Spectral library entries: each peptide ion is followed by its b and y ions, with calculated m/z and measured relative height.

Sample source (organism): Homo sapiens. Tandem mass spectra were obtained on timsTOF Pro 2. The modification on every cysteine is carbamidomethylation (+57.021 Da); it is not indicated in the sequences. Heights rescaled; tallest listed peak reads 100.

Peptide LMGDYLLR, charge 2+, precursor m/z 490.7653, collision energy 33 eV
1) MZ:288.203 rel:45 annotation:y2
2) MZ:401.287 rel:37 annotation:y3
3) MZ:564.350 rel:59 annotation:y4
4) MZ:679.377 rel:23 annotation:y5
5) MZ:736.399 rel:100 annotation:y6
6) MZ:867.439 rel:58 annotation:y7

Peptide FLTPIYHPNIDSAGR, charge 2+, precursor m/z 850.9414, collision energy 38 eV
1) MZ:261.160 rel:29 annotation:b2
2) MZ:390.210 rel:87 annotation:y4
3) MZ:459.260 rel:45 annotation:b4
4) MZ:505.237 rel:86 annotation:y5
5) MZ:618.321 rel:100 annotation:y6
6) MZ:735.408 rel:48 annotation:b6
7) MZ:829.416 rel:80 annotation:y8
8) MZ:872.466 rel:41 annotation:b7
9) MZ:966.475 rel:53 annotation:y9
10) MZ:1129.538 rel:37 annotation:y10
11) MZ:1242.623 rel:19 annotation:y11
12) MZ:1339.675 rel:22 annotation:y12

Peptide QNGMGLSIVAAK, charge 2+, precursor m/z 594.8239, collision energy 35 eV
1) MZ:289.187 rel:63 annotation:y3
2) MZ:388.255 rel:86 annotation:y4
3) MZ:501.340 rel:100 annotation:y5
4) MZ:588.372 rel:83 annotation:y6
5) MZ:701.456 rel:87 annotation:y7
6) MZ:758.477 rel:50 annotation:y8
7) MZ:889.518 rel:43 annotation:y9
8) MZ:946.539 rel:70 annotation:y10

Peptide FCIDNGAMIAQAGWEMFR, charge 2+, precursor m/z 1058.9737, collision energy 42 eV
1) MZ:308.106 rel:88 annotation:b2
2) MZ:421.190 rel:82 annotation:b3
3) MZ:453.228 rel:91 annotation:y3
4) MZ:536.217 rel:87 annotation:b4
5) MZ:582.270 rel:100 annotation:y4
6) MZ:650.260 rel:74 annotation:b5
7) MZ:707.282 rel:90 annotation:b6
8) MZ:778.319 rel:97 annotation:b7
9) MZ:825.371 rel:88 annotation:y6
10) MZ:896.408 rel:84 annotation:y7
11) MZ:909.359 rel:74 annotation:b8
12) MZ:1022.443 rel:35 annotation:b9
13) MZ:1024.467 rel:100 annotation:y8
14) MZ:1093.480 rel:88 annotation:b10
15) MZ:1095.504 rel:18 annotation:y9
16) MZ:1208.588 rel:97 annotation:y10
17) MZ:1221.539 rel:74 annotation:b11
18) MZ:1292.576 rel:26 annotation:b12
19) MZ:1339.629 rel:68 annotation:y11
20) MZ:1467.687 rel:41 annotation:y13

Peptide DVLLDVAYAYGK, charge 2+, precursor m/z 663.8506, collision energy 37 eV
1) MZ:204.134 rel:56 annotation:y2
2) MZ:215.103 rel:20 annotation:b2
3) MZ:328.187 rel:79 annotation:b3
4) MZ:367.198 rel:87 annotation:y3
5) MZ:438.235 rel:46 annotation:y4
6) MZ:441.271 rel:20 annotation:b4
7) MZ:556.298 rel:19 annotation:b5
8) MZ:601.298 rel:34 annotation:y5
9) MZ:655.366 rel:22 annotation:b6
10) MZ:672.335 rel:40 annotation:y6
11) MZ:726.403 rel:24 annotation:b7
12) MZ:771.404 rel:53 annotation:y7
13) MZ:886.430 rel:46 annotation:y8
14) MZ:889.467 rel:10 annotation:b8
15) MZ:999.515 rel:100 annotation:y9
16) MZ:1112.599 rel:17 annotation:y10

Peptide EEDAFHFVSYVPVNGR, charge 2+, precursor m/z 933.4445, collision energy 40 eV
1) MZ:374.119 rel:47 annotation:b3
2) MZ:542.305 rel:100 annotation:y5
3) MZ:592.225 rel:60 annotation:b5
4) MZ:641.373 rel:76 annotation:y6
5) MZ:729.284 rel:76 annotation:b6
6) MZ:804.436 rel:28 annotation:y7
7) MZ:876.352 rel:54 annotation:b7
8) MZ:891.468 rel:68 annotation:y8
9) MZ:975.421 rel:9 annotation:b8
10) MZ:990.537 rel:31 annotation:y9
11) MZ:1062.453 rel:62 annotation:b9
12) MZ:1137.605 rel:84 annotation:y10
13) MZ:1274.664 rel:20 annotation:y11
14) MZ:1324.584 rel:42 annotation:b11

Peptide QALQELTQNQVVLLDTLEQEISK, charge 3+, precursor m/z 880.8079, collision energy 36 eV
1) MZ:234.145 rel:100 annotation:y2
2) MZ:441.246 rel:30 annotation:b4
3) MZ:476.271 rel:45 annotation:y4
4) MZ:570.288 rel:30 annotation:b5
5) MZ:588.311 rel:47 annotation:y10^2
6) MZ:604.330 rel:78 annotation:y5
7) MZ:683.372 rel:14 annotation:b6
8) MZ:694.388 rel:41 annotation:y12^2
9) MZ:733.373 rel:49 annotation:y6
10) MZ:784.420 rel:39 annotation:b7
11) MZ:846.457 rel:18 annotation:y7
12) MZ:912.479 rel:25 annotation:b8
13) MZ:947.504 rel:35 annotation:y8
14) MZ:1026.521 rel:30 annotation:b9
15) MZ:1062.531 rel:74 annotation:y9
16) MZ:1154.580 rel:6 annotation:b10
17) MZ:1175.615 rel:45 annotation:y10
18) MZ:1253.648 rel:51 annotation:b11
19) MZ:1256.679 rel:32 annotation:y22^2
20) MZ:1288.699 rel:33 annotation:y11
21) MZ:1387.768 rel:30 annotation:y12
22) MZ:1465.801 rel:29 annotation:b13
23) MZ:1578.885 rel:6 annotation:b14

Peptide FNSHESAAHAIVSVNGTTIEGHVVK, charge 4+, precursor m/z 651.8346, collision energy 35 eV
1) MZ:262.119 rel:34 annotation:b2
2) MZ:345.250 rel:57 annotation:y3
3) MZ:391.232 rel:48 annotation:y7^2
4) MZ:486.210 rel:40 annotation:b4
5) MZ:491.212 rel:67 annotation:b9^2
6) MZ:526.731 rel:100 annotation:b10^2
7) MZ:539.330 rel:32 annotation:y5
8) MZ:577.812 rel:32 annotation:y11^2
9) MZ:583.273 rel:51 annotation:b11^2
10) MZ:615.252 rel:54 annotation:b5
11) MZ:632.807 rel:61 annotation:b12^2
12) MZ:668.373 rel:51 annotation:y6
13) MZ:676.323 rel:85 annotation:b13^2
14) MZ:702.284 rel:48 annotation:b6
15) MZ:720.396 rel:30 annotation:y14^2
16) MZ:773.321 rel:23 annotation:b7
17) MZ:781.457 rel:58 annotation:y7
18) MZ:782.879 rel:30 annotation:b15^2
19) MZ:811.390 rel:23 annotation:b16^2
20) MZ:844.358 rel:74 annotation:b8
21) MZ:882.504 rel:49 annotation:y8
22) MZ:981.417 rel:16 annotation:b9
23) MZ:1040.573 rel:13 annotation:y10
24) MZ:1052.454 rel:5 annotation:b10
25) MZ:1154.616 rel:13 annotation:y11
26) MZ:1165.538 rel:11 annotation:b11
27) MZ:1340.717 rel:50 annotation:y13

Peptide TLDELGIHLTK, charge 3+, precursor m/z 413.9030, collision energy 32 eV
1) MZ:248.160 rel:100 annotation:y2
2) MZ:330.166 rel:77 annotation:b3
3) MZ:361.245 rel:69 annotation:y3
4) MZ:498.303 rel:48 annotation:y4
5) MZ:668.409 rel:61 annotation:y6
6) MZ:781.493 rel:39 annotation:y7
7) MZ:1025.563 rel:31 annotation:y9

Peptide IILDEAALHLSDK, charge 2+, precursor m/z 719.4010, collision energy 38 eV
1) MZ:227.175 rel:100 annotation:b2
2) MZ:340.259 rel:56 annotation:b3
3) MZ:462.256 rel:92 annotation:y4
4) MZ:599.315 rel:42 annotation:y5
5) MZ:726.403 rel:21 annotation:b7
6) MZ:783.436 rel:20 annotation:y7
7) MZ:854.473 rel:39 annotation:y8
8) MZ:983.516 rel:6 annotation:y9
9) MZ:1098.543 rel:37 annotation:y10
10) MZ:1211.627 rel:15 annotation:y11
11) MZ:1324.711 rel:29 annotation:y12

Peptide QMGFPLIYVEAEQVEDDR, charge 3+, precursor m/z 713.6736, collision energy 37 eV
1) MZ:260.106 rel:88 annotation:b2
2) MZ:405.173 rel:93 annotation:y3
3) MZ:464.196 rel:19 annotation:b4
4) MZ:534.215 rel:86 annotation:y4
5) MZ:595.270 rel:63 annotation:y10^2
6) MZ:633.284 rel:96 annotation:y5
7) MZ:674.333 rel:61 annotation:b6
8) MZ:733.344 rel:16 annotation:y12^2
9) MZ:761.342 rel:86 annotation:y6
10) MZ:787.417 rel:72 annotation:b7
11) MZ:890.385 rel:65 annotation:y7
12) MZ:950.480 rel:100 annotation:b8
13) MZ:961.422 rel:51 annotation:y8
14) MZ:1090.465 rel:79 annotation:y9
15) MZ:1352.596 rel:47 annotation:y11